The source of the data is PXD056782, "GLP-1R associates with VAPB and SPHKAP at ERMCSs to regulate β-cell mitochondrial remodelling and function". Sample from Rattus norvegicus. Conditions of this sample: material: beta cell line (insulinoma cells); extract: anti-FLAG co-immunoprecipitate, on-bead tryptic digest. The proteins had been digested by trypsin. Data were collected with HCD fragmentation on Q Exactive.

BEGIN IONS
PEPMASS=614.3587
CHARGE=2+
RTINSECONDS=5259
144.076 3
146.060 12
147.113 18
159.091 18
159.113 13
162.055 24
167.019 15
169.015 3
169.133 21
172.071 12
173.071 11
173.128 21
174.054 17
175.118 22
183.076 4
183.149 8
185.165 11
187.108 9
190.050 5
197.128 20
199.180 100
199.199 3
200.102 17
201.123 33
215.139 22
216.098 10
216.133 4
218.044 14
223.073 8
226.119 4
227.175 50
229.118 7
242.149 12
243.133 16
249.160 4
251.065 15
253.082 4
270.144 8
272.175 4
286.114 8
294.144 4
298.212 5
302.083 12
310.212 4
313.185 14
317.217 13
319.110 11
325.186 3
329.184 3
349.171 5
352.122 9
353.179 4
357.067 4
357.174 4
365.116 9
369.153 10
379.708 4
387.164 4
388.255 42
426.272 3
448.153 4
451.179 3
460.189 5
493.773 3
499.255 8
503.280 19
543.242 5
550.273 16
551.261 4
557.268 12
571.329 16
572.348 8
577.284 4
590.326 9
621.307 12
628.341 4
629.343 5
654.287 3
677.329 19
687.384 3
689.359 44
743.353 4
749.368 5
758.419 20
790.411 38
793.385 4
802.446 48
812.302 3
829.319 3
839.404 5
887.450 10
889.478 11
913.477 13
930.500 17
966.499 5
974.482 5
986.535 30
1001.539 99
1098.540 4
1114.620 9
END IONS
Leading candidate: IIAQLWDAGIK (99%)
Formula: C58H94N14O15
Theoretical neutral mass: 1226.7023 Da
Precursor mass error: +0.4 ppm
Explained intensity: 40%
Precursor neutral mass: 1226.703 Da
Residues the ladder does not order: G9-I10
Peak annotations: 147.113 y1; 317.217 y3; 388.255 y4; 503.280 y5; 689.359 y6; 802.446 y7; 930.500 y8; 1001.539 y9; 1114.620 y10; 227.175 b2; 298.212 b3; 426.272 b4; 913.477 y8-NH3; 199.180 a2; 242.149 int(AGI); 313.185 int(IAQ); 357.174 int(DAGI); 159.091 immonium W